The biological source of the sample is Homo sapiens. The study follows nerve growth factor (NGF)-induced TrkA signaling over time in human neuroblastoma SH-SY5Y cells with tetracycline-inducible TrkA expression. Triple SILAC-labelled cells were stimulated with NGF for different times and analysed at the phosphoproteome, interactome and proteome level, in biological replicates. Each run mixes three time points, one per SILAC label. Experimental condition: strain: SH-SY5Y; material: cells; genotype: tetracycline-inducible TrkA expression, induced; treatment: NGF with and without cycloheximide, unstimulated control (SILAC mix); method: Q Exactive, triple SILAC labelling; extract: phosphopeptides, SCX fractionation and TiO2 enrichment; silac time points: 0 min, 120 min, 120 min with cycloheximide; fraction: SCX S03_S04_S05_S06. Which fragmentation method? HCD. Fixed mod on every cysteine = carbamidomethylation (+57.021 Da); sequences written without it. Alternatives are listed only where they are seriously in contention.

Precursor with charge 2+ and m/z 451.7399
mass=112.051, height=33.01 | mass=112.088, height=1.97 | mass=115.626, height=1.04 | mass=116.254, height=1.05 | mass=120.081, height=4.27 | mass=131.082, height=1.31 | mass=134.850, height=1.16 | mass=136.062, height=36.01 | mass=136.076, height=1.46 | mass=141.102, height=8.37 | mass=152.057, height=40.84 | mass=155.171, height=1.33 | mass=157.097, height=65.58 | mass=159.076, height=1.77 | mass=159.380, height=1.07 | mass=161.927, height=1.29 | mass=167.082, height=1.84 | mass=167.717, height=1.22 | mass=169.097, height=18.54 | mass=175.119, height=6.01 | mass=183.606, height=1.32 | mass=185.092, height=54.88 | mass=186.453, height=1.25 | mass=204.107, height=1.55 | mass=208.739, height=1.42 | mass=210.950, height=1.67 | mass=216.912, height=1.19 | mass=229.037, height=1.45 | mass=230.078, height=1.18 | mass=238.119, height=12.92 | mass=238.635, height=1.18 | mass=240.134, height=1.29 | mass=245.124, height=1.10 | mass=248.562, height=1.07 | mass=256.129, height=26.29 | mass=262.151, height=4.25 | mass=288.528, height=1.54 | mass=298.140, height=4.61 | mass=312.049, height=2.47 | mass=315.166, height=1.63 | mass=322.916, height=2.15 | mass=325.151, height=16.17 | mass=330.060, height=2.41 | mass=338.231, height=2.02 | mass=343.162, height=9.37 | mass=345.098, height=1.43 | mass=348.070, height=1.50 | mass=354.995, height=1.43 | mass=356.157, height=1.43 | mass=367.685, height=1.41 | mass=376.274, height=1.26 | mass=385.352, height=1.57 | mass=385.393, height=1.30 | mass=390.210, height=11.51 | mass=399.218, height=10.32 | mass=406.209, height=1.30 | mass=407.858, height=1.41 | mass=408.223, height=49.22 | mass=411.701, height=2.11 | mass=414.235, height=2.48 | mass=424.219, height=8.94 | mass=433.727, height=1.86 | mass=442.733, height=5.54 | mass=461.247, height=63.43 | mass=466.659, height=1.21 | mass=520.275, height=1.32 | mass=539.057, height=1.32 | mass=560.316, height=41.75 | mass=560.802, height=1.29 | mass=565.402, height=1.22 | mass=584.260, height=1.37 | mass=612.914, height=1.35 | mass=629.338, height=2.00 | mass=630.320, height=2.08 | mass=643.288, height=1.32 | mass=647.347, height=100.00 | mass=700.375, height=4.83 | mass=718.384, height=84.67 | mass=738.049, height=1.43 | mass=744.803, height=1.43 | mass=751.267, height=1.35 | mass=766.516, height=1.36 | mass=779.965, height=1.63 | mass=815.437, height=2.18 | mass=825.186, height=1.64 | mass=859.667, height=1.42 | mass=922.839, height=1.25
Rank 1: SPASVAQSR
Reliability: 99%
Monoisotopic mass: 901.4617 Da
Precursor mass error: +3.9 ppm
Intensity explained: 76%
Protein: AT-rich interactive domain-containing protein 1A (ARID1A, O14497)
Protein positions: 702-710
Stretches of unproven order: none
Annotation: immonium R-NH3 = 112.09, internal-AS-CO = 131.08, internal-PA-CO = 141.10, a2 = 157.10, internal-AS = 159.08, b2-H2O = 167.08, internal-PA = 169.10, y1 = 175.12, b2 = 185.09, b3-H2O = 238.12, y2-NH3 = 245.12, b3 = 256.13, y2 = 262.15, a4 = 315.17, b4-H2O = 325.15, b4 = 343.16, y3 = 390.21, y8-H2O++ = 399.22, y8++ = 408.22, b5-H2O = 424.22, precursor-H2O++ = 442.73, y4 = 461.25, y5 = 560.32, y6-H2O = 629.34, y6-NH3 = 630.32, y6 = 647.35, y7-H2O = 700.38, y7 = 718.38, y8 = 815.44